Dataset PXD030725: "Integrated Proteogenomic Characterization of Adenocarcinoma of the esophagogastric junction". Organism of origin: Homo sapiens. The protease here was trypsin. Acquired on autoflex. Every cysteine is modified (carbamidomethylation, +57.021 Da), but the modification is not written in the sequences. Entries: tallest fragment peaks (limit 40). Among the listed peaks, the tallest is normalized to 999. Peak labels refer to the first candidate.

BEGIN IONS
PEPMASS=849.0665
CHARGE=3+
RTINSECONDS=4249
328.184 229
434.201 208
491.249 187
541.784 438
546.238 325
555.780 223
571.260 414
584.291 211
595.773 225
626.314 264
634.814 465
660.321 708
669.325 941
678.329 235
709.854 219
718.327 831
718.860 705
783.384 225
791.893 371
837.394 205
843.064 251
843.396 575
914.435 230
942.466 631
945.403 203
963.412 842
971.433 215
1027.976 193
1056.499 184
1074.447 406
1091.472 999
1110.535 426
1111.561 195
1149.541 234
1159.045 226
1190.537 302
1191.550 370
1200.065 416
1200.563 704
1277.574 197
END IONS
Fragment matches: 434.201 (y(3) +WTQ) | 571.260 (y(4) +H) | 718.327 (y(5) +F) | 963.412 (y(7) +NM) | 1091.472 (y(8) +Q) | 546.238 (y(8)++) | 1190.537 (y(9) +V) | 595.773 (y(9)++) | 1277.574 (y(10) +S) | 971.433 (y(17)++) | 1027.976 (y(18)++ +L) | 1159.045 (y(20)++ +VY) | 328.184 (b(3) +LDV) | 491.249 (b(4) +Y) | 942.466 (b(8)) | 555.780 (b(10)++ +PA) | 584.291 (b(11)++ +G) | 634.814 (b(12)++ +T) | 678.329 (b(13)++ +S) | 791.893 (b(15)++ +VQ) | 914.435 (b(17)++ +NM) | 1056.499 (b(19)++ +FH) | 1149.541 (b(20)++ +W) | 1200.065 (b(21)++ +T) | 945.403 (y(7)-H2O) | 1074.447 (y(8)-NH3) | 669.325 (b(13)-H2O++) | 718.860 (b(14)-H2O++) | 783.384 (b(15)-NH3++) | 1191.550 (b(21)-NH3++) | 843.064 (precursor-H2O+++) | 843.396 (precursor-NH3+++) | 1200.563 (b(21)++ iso1)
Sequences that fit:
1. LDVYLSHNPAGTSVQNMFHWTQ - 0.99
Cleavages seen: 16 of 21
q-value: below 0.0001
Source protein: Gastric triacylglycerol lipase (LIPF, P07098)
Species: Homo sapiens
Termini: one end was not made by the enzyme
Residues whose order the peaks leave open: L1-D2, S6-N8, P9-A10, N16-M17